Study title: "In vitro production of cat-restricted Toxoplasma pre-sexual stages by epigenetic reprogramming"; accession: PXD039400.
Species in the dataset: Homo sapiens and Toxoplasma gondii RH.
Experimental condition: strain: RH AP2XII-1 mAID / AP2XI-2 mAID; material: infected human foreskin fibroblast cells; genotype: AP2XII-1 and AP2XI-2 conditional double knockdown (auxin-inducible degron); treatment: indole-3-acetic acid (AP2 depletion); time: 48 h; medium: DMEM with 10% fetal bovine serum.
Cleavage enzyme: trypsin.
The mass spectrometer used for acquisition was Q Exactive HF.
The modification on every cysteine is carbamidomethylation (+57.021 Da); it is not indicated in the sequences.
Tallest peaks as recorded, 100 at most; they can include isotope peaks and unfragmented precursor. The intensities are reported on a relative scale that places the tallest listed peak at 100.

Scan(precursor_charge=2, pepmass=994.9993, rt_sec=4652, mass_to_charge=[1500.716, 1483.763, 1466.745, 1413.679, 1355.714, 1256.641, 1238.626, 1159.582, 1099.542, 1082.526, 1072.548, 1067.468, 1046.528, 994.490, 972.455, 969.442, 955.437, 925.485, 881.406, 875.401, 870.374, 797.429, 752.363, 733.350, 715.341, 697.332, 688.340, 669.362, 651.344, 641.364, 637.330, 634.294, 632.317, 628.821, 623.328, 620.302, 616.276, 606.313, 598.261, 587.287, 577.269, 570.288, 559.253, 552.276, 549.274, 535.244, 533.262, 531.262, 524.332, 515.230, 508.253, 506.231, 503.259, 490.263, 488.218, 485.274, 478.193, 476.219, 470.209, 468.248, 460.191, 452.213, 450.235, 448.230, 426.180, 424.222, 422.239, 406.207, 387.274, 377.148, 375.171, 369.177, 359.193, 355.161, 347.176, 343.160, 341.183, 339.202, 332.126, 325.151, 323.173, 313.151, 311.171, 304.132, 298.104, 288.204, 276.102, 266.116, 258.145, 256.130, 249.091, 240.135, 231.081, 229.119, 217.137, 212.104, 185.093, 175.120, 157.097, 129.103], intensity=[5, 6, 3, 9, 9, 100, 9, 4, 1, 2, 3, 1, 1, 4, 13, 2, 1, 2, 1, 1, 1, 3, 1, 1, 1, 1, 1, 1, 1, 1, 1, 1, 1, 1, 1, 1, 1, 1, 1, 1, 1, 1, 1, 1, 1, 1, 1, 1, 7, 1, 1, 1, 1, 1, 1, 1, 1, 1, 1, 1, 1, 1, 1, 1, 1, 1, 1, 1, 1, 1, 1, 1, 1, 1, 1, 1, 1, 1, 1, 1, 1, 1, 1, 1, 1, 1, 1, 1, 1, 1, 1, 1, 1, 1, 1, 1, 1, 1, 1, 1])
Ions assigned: 129.10 a2; 157.10 b2; 175.12 y1; 185.09 int(PS); 231.08 int(TM[+15.9949]-H2O); 240.14 b3-H2O; 249.09 int(TM[+15.9949]); 258.15 b3; 276.10 int(M[+15.9949]Q); 288.20 y2; 341.18 b4-H2O; 359.19 b4; 375.17 int(M[+15.9949]QV); 377.15 int(TM[+15.9949]Q); 387.27 y3; 476.22 int(TM[+15.9949]QV); 488.22 b5-H2O; 506.23 b5; 524.33 y4; 570.29 b6-CH4SO; 616.28 b6-H2O; 620.30 y11-NH3^2; 628.82 y11^2; 634.29 b6; 669.36 y12-H2O^2; 715.34 b7-H2O; 733.35 b7; 797.43 y7; 925.49 y8; 1072.55 y9; 1159.58 y10; 1238.63 y11-H2O; 1256.64 y11; 1355.71 y12; 1466.75 y13-NH3; 1483.76 y13
Proposed peptide: GVTTM[+15.9949]QVPSFQGTDHVIR
Confidence: very likely, 90%
Mods: oxidation on M5; Molecular formula: C85H137N25O28S; Matched intensity: 74%; Measured neutral mass: 1987.984 Da; Order not fixed by the main ion series: G1-V2, G12-D14
Likely co-fragmented peptide: VEGSISPASSVPPSAGDSWR, charge 2, m/z 993.48; its peaks: 229.12 b2; 448.23 y3; 875.40 y8; 972.46 y9; 1413.68 y14; 1500.72 y15